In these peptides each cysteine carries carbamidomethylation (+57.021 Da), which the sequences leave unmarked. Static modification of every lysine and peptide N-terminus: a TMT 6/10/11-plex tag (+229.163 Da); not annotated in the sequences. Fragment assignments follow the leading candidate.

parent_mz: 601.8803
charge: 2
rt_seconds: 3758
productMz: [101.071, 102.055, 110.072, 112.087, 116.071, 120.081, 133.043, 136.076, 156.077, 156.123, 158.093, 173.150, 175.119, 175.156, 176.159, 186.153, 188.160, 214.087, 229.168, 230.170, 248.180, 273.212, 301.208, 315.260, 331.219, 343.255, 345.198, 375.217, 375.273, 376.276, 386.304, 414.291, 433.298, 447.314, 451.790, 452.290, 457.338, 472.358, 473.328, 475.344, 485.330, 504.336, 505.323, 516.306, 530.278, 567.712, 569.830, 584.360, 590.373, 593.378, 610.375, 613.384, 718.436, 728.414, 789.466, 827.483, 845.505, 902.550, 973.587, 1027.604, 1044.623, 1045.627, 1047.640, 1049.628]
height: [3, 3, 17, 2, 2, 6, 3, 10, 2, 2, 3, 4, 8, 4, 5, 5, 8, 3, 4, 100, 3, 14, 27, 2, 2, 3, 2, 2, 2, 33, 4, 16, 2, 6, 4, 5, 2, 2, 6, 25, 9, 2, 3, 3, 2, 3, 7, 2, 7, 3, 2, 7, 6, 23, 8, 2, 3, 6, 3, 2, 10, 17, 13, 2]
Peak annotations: 376.28 (y1+), 475.34 (y2+), 590.37 (y3+), 718.44 (y4+), 789.47 (y5+), 902.55 (y6+), 301.21 (b1+), 414.29 (b2+), 485.33 (b3+), 613.38 (b4+), 728.41 (b5+), 827.48 (b6+), 273.21 (a1+), 457.34 (a3+), 101.07 (imm. Q), 230.17 (intact tag)
Peptide: ALAQDVK
Estimated confidence: confident
Explained intensity: 57%
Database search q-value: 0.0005
Source protein: Sulfhydryl oxidase (QSOX1, A0A8C0PUZ8)
Protein's organism: Canis lupus
Precursor neutral mass: 1201.746 Da
Stretches of unproven order: none

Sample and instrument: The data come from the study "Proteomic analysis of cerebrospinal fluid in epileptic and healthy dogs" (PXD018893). In terms of species, the sample is from Canis lupus familiaris. Sample conditions: material: cerebrospinal fluid. Protease: trypsin. What were the spectra measured on? Q Exactive Plus.